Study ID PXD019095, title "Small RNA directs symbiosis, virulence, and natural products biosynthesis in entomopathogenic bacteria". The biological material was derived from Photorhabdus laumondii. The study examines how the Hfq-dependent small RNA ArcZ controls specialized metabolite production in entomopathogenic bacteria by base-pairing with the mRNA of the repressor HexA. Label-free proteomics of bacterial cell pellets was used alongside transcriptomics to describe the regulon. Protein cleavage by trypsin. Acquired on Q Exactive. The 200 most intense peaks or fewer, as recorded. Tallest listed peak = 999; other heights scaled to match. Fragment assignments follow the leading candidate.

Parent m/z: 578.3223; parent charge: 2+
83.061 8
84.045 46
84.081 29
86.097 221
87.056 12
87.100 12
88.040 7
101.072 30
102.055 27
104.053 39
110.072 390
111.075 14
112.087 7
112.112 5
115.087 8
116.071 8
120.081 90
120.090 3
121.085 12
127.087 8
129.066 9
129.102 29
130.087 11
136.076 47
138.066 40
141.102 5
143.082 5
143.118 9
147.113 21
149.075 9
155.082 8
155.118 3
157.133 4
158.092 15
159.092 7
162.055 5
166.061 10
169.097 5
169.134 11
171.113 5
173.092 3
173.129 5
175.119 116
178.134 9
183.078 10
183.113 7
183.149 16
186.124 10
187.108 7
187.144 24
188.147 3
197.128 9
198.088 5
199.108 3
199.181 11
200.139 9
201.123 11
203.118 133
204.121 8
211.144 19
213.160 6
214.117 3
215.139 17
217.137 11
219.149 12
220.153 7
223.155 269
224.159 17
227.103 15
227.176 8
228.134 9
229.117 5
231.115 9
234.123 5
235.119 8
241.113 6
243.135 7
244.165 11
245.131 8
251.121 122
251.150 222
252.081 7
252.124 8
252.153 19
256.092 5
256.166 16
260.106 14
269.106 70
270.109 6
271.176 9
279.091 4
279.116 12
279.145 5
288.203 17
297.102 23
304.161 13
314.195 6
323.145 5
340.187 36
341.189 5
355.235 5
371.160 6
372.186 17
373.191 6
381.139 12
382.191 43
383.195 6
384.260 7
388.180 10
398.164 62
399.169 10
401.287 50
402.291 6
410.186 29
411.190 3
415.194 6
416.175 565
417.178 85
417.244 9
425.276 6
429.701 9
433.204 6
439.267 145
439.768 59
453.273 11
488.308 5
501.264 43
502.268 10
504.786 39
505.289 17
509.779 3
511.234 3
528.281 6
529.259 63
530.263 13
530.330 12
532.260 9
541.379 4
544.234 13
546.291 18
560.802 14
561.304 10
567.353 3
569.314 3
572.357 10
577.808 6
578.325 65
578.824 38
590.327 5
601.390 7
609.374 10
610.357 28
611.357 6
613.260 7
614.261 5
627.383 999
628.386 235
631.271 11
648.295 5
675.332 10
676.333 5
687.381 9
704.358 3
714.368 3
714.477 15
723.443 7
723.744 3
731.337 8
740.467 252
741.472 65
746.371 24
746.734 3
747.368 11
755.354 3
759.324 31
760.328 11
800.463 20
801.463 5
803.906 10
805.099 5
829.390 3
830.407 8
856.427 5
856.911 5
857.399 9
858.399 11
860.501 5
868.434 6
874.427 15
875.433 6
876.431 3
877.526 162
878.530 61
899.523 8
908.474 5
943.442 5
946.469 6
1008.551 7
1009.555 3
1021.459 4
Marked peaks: 175.119: y1+, 288.203: y2+, 401.287: y3+, 530.330: y4+, 627.383: y5+, 314.195: y5++, 740.467: y6+, 877.526: y7+, 439.267: y7++, 504.786: y8++, 279.116: b2+, 416.175: b3+, 529.259: b4+, 755.354: b6+, 868.434: b7+, 158.092: y1-NH3+, 271.176: y2-NH3+, 384.260: y3-NH3+, 609.374: y5-H2O+, 610.357: y5-NH3+, 723.443: y6-NH3+, 860.501: y7-NH3+, 398.164: b3-H2O+, 251.121: a2+, 388.180: a3+, 501.264: a4+, 569.314: parent-H2O++, 578.325: parent++, 183.149: int. IP-CO, 199.108: int. PE-CO, 199.181: int. LI-CO, 211.144: int. IP, 215.139: int. EL-CO, 223.155: int. HI-CO, 227.103: int. PE, 227.176: int. LI, 241.113: int. MH-CO, 243.135: int. EL, 251.150: int. HI, 269.106: int. MH, 340.187: int. IPE, 382.191: int. MHI, 453.273: int. IPEL, 84.045: Imm-E-H2O, 86.097: Imm-L/I, 102.055: Imm-E, 104.053: Imm-M, 110.072: Imm-H, 112.087: Imm-R-NH3, 120.081: Imm-F, 87.100: Imm-L/I iso1, 111.075: Imm-H iso1, 121.085: Imm-F iso1, 224.159: int. HI-CO iso1, 252.124: a2+ iso1, 252.153: int. HI iso1, 270.109: int. MH iso1, 341.189: int. IPE iso1, 383.195: int. MHI iso1, 399.169: b3-H2O+ iso1, 402.291: y3+ iso1, 417.178: b3+ iso1, 439.768: y7++ iso1, 502.268: a4+ iso1, 505.289: y8++ iso1, 530.263: b4+ iso1, 578.824: parent++ iso1, 611.357: y5-NH3+ iso1, 628.386: y5+ iso1, 741.472: y6+ iso1, 878.530: y7+ iso1
Ranking:
* FMHIPELIR (high)
Formula: C54H86N14O12S
Mass error: +2.6 ppm
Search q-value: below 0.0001
Species: Photorhabdus laumondii
Order not shown by the fragments: none